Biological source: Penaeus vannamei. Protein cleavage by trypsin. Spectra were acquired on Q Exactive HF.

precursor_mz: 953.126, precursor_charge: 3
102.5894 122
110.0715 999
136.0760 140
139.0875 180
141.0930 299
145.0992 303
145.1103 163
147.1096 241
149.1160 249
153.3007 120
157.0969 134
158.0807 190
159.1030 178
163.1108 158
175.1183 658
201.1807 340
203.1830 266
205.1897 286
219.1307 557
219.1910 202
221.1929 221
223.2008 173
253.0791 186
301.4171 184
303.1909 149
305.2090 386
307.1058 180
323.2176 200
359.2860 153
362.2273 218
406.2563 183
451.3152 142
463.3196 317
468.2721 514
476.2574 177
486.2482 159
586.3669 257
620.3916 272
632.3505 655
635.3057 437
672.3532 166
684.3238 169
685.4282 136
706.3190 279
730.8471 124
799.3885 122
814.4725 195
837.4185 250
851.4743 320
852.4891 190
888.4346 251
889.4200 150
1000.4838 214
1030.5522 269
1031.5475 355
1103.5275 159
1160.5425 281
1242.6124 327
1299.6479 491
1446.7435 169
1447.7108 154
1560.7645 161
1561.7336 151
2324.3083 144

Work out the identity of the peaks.
immonium H at 110.07, y1 at 175.12, y12 at 1299.65, cleaved tag at 305.21, y11 at 1242.61, b8 at 1160.54, b10^2 at 706.32, y9 at 1030.55, y5 at 586.37, b5 at 888.43, y7 at 814.47, b1 at 406.26, y13 at 1446.74, b3 at 672.35, y14 at 1560.76, b7 at 1103.53, y6 at 685.43

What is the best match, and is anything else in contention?
[+304.2054]-TEHTDNTGHNFGPDSEEVLQAVR, 99%